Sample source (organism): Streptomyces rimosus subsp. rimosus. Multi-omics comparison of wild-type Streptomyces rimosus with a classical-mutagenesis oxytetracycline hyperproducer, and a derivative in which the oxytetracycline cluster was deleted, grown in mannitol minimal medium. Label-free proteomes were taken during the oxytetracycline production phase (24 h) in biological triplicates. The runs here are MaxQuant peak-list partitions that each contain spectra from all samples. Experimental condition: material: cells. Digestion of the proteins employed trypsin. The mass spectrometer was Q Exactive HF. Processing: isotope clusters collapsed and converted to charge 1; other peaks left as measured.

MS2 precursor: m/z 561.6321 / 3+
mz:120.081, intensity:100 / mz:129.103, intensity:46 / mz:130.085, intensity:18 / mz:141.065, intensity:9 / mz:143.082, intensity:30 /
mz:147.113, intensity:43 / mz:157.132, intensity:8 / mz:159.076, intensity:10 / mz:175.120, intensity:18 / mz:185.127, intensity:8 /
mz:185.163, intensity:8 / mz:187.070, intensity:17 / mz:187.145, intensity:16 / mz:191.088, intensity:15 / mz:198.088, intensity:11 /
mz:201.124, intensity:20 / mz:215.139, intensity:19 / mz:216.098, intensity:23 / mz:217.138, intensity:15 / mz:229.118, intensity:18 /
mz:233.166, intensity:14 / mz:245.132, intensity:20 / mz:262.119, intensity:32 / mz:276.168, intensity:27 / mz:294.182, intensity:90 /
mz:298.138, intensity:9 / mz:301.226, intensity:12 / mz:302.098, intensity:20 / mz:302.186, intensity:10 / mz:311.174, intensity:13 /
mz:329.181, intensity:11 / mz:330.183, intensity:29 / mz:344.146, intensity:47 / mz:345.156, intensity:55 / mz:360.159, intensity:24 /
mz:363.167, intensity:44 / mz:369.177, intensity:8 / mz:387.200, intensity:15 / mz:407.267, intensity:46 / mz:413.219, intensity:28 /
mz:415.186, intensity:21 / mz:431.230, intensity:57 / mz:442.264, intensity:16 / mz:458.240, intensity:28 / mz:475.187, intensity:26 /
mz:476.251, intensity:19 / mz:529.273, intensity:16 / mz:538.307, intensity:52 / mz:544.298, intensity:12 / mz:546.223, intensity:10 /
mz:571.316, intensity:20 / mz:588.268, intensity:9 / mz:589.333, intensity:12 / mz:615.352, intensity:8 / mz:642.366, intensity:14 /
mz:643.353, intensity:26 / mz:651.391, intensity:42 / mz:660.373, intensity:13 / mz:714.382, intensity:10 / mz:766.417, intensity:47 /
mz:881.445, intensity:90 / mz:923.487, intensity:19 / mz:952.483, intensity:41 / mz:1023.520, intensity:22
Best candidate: FNTLLAAADDLMLFK, probability 99%
Mods: none | Molecular formula: C78H123N17O22S | Precursor neutral mass: 1681.874 Da | Order not shown by the fragments: F1-N2
Peak annotations: 120.081 Imm-F, 129.103 y(1)-H2O, 130.085 y(1)-NH3, 143.082 internal AA, 147.113 y(1), 157.132 internal LA-CO, 159.076 internal AD-CO, 185.127 internal LA, 187.070 internal AD, 187.145 internal TL-CO, 198.088 internal NT-H2O, 201.124 internal DL-CO, 215.139 internal TL, 216.098 internal NT, 217.138 internal LM-CO, 229.118 internal DL, 245.132 internal LM, 262.119 b(2), 276.168 y(2)-H2O, 294.182 y(2), 302.098 internal ADD, 311.174 internal NTL-H2O, 329.181 internal NTL, 344.146 internal DDL, 345.156 b(3)-H2O, 360.159 internal DLM, 363.167 b(3), 407.267 y(3), 415.186 internal ADDL, 442.264 internal NTLL, 458.240 b(4)-H2O, 475.187 internal DDLM, 476.251 b(4), 538.307 y(4), 589.333 b(5), 642.366 b(6)-H2O, 643.353 b(6)-NH3, 651.391 y(5), 660.373 b(6), 714.382 b(7)-NH3, 766.417 y(6), 881.445 y(7), 952.483 y(8), 1023.520 y(9)